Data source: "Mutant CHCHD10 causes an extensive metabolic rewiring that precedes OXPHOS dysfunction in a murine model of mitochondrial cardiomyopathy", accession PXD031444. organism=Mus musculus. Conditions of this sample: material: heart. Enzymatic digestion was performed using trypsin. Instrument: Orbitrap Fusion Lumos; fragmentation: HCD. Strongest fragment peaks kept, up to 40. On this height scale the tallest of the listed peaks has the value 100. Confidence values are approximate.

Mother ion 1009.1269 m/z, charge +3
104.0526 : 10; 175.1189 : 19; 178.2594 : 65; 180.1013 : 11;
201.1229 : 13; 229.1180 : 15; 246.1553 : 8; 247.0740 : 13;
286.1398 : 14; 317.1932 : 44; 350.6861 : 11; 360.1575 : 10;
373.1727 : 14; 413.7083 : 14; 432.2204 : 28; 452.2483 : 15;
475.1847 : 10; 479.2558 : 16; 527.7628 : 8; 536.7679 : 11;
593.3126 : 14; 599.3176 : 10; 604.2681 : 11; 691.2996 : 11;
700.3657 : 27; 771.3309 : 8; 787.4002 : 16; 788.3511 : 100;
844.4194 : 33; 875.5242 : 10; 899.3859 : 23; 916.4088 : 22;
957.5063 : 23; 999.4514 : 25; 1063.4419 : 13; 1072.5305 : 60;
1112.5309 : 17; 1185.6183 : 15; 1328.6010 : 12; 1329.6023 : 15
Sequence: (tmtpro)-M(ox)FTSGIDLMDMASELM(ox)QPSGDDAAR
Assignment confidence: 80%
Not ruled out: (tmtpro)-M(ox)FTSGIDLMDM(ox)ASELMQPSGDDAAR - 10%; (tmtpro)-M(ox)FTSGIDLM(ox)DMASELMQPSGDDAAR - 5%
Species: Mus musculus | Measured neutral mass: 3024.359 Da
Peak annotations under the best match:
104.0526 : 10 immonium M; 175.1189 : 19 y1; 178.2594 : 65 n/a; 180.1013 : 11 n/a;
201.1229 : 13 int(ID-CO); 229.1180 : 15 int(ID); 246.1553 : 8 y2; 247.0740 : 13 int(MD);
286.1398 : 14 int(GID); 317.1932 : 44 y3; 350.6861 : 11 n/a; 360.1575 : 10 int(DLM);
373.1727 : 14 int(SGID); 413.7083 : 14 n/a; 432.2204 : 28 y4; 452.2483 : 15 b1;
475.1847 : 10 int(DLMD); 479.2558 : 16 n/a; 527.7628 : 8 n/a; 536.7679 : 11 n/a;
593.3126 : 14 n/a; 599.3176 : 10 b2; 604.2681 : 11 y6; 691.2996 : 11 y7;
700.3657 : 27 b3; 771.3309 : 8 y8-NH3; 787.4002 : 16 b4; 788.3511 : 100 y8;
844.4194 : 33 b5; 875.5242 : 10 n/a; 899.3859 : 23 y9-NH3; 916.4088 : 22 y9;
957.5063 : 23 b6; 999.4514 : 25 y10-CH4SO; 1063.4419 : 13 y10; 1072.5305 : 60 b7;
1112.5309 : 17 y11-CH4SO; 1185.6183 : 15 b8; 1328.6010 : 12 y13-CH4SO; 1329.6023 : 15 y13-CH4SO isotope